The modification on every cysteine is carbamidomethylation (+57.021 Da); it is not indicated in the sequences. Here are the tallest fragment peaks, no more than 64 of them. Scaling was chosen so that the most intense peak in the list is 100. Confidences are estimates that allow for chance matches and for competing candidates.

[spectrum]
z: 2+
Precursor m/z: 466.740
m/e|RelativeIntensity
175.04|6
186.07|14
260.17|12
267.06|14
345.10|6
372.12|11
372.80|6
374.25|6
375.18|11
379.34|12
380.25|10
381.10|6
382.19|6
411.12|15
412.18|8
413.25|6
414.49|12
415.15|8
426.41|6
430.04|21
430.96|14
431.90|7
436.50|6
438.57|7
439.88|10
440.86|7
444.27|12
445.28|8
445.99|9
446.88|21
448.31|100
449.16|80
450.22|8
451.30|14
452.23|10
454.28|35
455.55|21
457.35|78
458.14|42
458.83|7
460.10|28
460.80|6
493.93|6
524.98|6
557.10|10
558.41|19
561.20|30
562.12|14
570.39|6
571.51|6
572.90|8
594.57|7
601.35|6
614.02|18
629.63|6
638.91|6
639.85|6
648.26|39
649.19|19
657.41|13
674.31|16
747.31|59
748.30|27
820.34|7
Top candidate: GKWWAER
Certainty: confident, 98%
PTMs: none; Formula: C44H61N13O10; Calculated monoisotopic mass: 931.4664 Da; Share of listed intensity explained: 26%; Backbone bonds with an ion: 4 of 6; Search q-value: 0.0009; Order not fixed by the main ion series: G1-K2, A5-E6
Annotation: 175.04 (y1) | 375.18 (y3) | 561.20 (y4) | 747.31 (y5) | 374.25 (y5++) | 186.07 (b2) | 372.12 (b3) | 558.41 (b4) | 601.35 (a5) | 457.35 (p-H2O++) | 562.12 (y4 M+1) | 748.30 (y5 M+1)

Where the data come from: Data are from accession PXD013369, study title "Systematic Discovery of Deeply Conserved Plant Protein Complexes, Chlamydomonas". Sampled organism(s): Chlamydomonas reinhardtii. Conditions of this sample: run type: fraction series; strain: UTEX 2337 (cell wall-less); material: whole cells; extract: nuclear extract (CelLytic PN kit); method: size exclusion fractionation (BioSep-SEC-s4000), Orbitrap Fusion; fraction: 14. Cleavage enzyme: trypsin. The fragment scans are low resolution (about ±0.5 m/z).